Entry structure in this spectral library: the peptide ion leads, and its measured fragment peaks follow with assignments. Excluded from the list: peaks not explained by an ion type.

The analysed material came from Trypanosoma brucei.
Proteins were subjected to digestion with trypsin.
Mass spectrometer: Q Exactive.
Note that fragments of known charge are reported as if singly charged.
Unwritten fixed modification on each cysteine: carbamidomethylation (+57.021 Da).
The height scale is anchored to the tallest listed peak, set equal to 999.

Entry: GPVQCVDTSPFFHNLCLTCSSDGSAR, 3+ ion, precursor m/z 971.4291
101.072[232] = immonium Q
110.072[425] = immonium H
120.081[378] = immonium F
127.087[586] = a2+
133.044[79] = immonium C(cam)
155.082[999] = b2+
169.134[286] = int PV-CO
175.120[326] = y1+
187.144[114] = int LT-CO
197.129[322] = int PV
200.139[61] = int VQ-CO
215.140[251] = int LT
217.134[79] = int PF-CO
226.155[253] = a3+
228.135[163] = int VQ
236.140[124] = b3-H2O+
245.130[116] = int PF
254.151[442] = b3+
289.097[126] = int QC
325.188[168] = int PVQ
354.217[44] = a4+
382.209[202] = b4+
390.212[500] = y4+
512.266[254] = int FHNL
542.248[54] = b5+
679.304[122] = y7+
789.343[258] = y14++
839.335[214] = y8+
862.874[49] = y15++
940.381[485] = y9+
984.951[272] = y17++
1053.460[199] = y10+
1213.500[291] = y11+
1257.538[46] = y22-NH3++
1266.052[310] = y22++
1321.578[229] = y23-NH3++
1326.583[121] = y12+
1577.656[83] = y14+
2055.895[367] = y18+
2156.940[363] = y19+
2271.985[568] = y20+
2371.074[519] = y21+
2531.066[718] = y22+
2641.129[118] = y23-H2O+
2642.089[370] = y23-NH3+
Posterior probability: 99%

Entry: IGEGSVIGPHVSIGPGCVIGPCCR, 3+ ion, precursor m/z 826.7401
102.055[58] = immonium E
110.072[49] = immonium H
127.087[18] = int GP-CO
133.043[52] = immonium C(cam)
143.118[44] = a2+
155.081[63] = int GP
171.113[132] = b2+
175.120[119] = y1+
187.071[42] = int GE
187.108[20] = int SV
201.123[28] = int SI
235.119[40] = int PH
244.093[74] = int GEG
292.139[42] = int GPH
296.621[65] = y4++
300.156[68] = b3+
315.113[34] = int PGC
325.131[46] = y5++
357.177[36] = b4+
391.208[45] = int GPHV
414.180[22] = int PGCV
495.180[19] = y3+
515.282[37] = a6+
525.269[75] = b6-H2O+
543.275[37] = b6+
591.323[57] = int PHVSIG
592.234[260] = y4+
632.223[25] = y5-NH3+
638.353[28] = b7-H2O+
649.254[999] = y5+
762.337[703] = y6+
861.412[270] = y7+
947.508[29] = b10+
968.461[96] = y18++
1021.443[80] = y8+
1061.506[84] = y20++
1078.465[66] = y9+
1115.571[30] = b12-H2O+
1133.587[88] = b12+
1154.540[39] = y22++
1175.510[290] = y10+
1232.530[250] = y11+
1246.677[38] = b13+
1303.682[71] = b14+
1345.614[33] = y12+
1432.655[117] = y13+
1668.778[35] = y15+
1765.819[106] = y16+
1822.851[195] = y17+
2179.053[159] = y21+
2365.135[312] = y23+
Posterior probability: 99%

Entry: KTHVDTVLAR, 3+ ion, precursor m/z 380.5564
110.072[465] = immonium H
112.087[67] = immonium R-NH3
158.092[113] = y1-NH3+
175.119[725] = y1+
180.123[24] = y3++
229.129[76] = y2-NH3+
246.156[445] = y2+
332.674[58] = b6-H2O++
342.213[69] = y3-NH3+
349.203[42] = b3-H2O+
350.181[150] = b3-NH3+
359.240[999] = y3+
367.209[111] = b3+
458.307[296] = y4+
559.356[370] = y5+
564.278[388] = b5-NH3+
656.369[30] = y6-H2O+
664.337[64] = b6-H2O+
665.326[56] = b6-NH3+
674.382[230] = y6+
682.349[54] = b6+
773.446[82] = y7+
Posterior probability: 99%

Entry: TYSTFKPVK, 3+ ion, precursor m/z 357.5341
120.081[338] = immonium F
129.103[848] = y1-H2O+
130.087[331] = y1-NH3+
136.076[999] = immonium Y
147.113[475] = y1+
172.121[39] = y3++
237.123[741] = a2+
246.181[91] = y2+
247.107[35] = b2-H2O+
265.119[68] = b2+
325.223[88] = y3-H2O+
334.140[53] = b3-H2O+
343.234[627] = y3+
453.318[43] = y4-H2O+
471.332[123] = y4+
618.399[318] = y5+
701.432[45] = y6-H2O+
719.447[307] = y6+
788.468[38] = y7-H2O+
806.479[394] = y7+
969.542[77] = y8+
Posterior probability: 99%